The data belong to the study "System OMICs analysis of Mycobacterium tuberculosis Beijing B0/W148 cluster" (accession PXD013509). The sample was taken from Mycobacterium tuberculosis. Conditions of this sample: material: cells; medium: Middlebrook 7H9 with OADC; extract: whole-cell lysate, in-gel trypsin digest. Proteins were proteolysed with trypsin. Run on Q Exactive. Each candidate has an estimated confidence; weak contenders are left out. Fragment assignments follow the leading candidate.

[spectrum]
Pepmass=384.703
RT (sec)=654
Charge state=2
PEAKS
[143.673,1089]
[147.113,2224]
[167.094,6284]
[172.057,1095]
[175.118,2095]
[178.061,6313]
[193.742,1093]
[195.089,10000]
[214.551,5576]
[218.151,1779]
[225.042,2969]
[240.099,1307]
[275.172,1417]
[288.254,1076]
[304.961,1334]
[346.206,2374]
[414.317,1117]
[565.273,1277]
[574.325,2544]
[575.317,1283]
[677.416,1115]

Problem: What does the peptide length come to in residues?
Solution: Its length is 8 residues.

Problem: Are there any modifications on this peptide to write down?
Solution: No modification to report.

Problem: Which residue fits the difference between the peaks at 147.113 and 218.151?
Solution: The step is 71.038; alanine (A) has residue mass 71.037 and matches it.

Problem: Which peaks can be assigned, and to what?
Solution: 147.11 [y1 +K], 218.15 [y2 +A], 275.17 [y3 +G], 346.21 [y4 +A], 574.33 [y6 +LD], 195.09 [b2 +GH], 167.09 [a2]

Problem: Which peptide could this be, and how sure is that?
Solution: GHLDAGAK
Probability: 0.99